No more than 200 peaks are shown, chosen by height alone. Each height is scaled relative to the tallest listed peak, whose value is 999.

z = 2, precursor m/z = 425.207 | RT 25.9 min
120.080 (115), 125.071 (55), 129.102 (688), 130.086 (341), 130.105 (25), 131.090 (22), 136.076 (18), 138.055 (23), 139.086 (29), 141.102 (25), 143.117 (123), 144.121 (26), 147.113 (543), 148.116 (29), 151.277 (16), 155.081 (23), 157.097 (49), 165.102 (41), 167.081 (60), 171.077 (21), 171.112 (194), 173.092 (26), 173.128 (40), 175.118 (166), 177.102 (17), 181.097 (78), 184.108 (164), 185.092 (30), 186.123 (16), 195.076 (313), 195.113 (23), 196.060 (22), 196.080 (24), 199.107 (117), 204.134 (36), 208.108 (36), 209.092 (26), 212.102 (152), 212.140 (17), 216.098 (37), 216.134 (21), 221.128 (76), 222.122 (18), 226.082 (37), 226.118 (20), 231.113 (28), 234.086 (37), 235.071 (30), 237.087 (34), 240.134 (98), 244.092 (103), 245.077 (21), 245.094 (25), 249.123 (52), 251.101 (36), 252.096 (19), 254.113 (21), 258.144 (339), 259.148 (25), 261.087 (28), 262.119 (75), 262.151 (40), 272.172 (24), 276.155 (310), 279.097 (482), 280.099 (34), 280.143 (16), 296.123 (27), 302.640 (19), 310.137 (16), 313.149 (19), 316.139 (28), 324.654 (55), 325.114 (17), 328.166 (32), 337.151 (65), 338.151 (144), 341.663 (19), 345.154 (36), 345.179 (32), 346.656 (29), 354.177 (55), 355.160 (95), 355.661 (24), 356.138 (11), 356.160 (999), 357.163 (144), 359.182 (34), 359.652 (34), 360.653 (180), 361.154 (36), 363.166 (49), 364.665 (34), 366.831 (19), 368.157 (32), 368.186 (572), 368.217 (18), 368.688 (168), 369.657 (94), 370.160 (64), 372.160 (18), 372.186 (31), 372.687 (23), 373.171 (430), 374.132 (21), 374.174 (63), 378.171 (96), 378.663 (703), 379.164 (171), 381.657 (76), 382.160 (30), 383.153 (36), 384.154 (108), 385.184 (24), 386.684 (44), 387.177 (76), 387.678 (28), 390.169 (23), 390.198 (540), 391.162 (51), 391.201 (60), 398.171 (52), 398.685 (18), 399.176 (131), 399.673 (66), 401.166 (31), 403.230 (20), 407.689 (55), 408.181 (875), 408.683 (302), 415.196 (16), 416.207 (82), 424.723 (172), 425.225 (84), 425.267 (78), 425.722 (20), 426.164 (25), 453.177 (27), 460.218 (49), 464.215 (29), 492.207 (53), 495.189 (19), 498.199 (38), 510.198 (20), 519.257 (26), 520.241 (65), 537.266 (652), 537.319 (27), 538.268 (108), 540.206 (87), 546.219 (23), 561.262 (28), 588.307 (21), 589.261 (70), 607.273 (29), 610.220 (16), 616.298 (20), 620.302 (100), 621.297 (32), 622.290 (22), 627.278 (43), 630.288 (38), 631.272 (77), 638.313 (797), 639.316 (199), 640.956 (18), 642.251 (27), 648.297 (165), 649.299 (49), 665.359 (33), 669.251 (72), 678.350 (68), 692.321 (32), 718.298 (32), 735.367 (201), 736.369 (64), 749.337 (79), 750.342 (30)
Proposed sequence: NPTFNEK - 99%
Molecular formula: C37H56N10O13 | Calculated monoisotopic mass: 848.4028 Da | Matched intensity: 49% | Backbone bonds with an ion: 6 of 6 | Observed mass: 848.399 Da
Marked peaks: y5 at 638.313, y1-H2O at 129.102, y4 at 537.266, y6^2+ at 368.186, y1 at 147.113, y3 at 390.198, y3-NH3 at 373.171, y1-NH3 at 130.086, y2-H2O at 258.144, b2-NH3 at 195.076, y2 at 276.155, y6 at 735.367, y5 isotope at 639.316, int PT-CO at 171.112, y6^2+ isotope at 368.688, a2 at 184.108, b2 at 212.102, int PT at 199.107, imm F at 120.080, y4 isotope at 538.268, int NE at 244.092, y5-H2O at 620.302, precursor-H2O^2+ at 416.207, int PT-H2O at 181.097, int TF-CO at 221.128, int FN at 262.119, int PTFNE at 589.261, y4-NH3 at 520.241, y6 isotope at 736.369, y3-NH3 isotope at 374.174, y3 isotope at 391.201, int TFNE at 492.207, int TF at 249.123, int FNE at 391.162, b4 at 460.218, int TFN at 363.166, int NE-CO at 216.098, int NE-H2O at 226.082, int TFN-H2O at 345.154, y6-H2O^2+ at 359.182, y3-H2O at 372.186, y1 isotope at 148.116, int TF-H2O at 231.113, b3-NH3 at 296.123, y4-H2O at 519.257, y2-H2O isotope at 259.148, y1-H2O isotope at 130.105, int NE isotope at 245.094, b2-NH3 isotope at 196.080, y1-NH3 isotope at 131.090, b3 at 313.149

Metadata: The sample originates from Marchantia polymorpha. For digestion, trypsin was used. MS2 spectra: HCD, acquired on Orbitrap Exploris 480.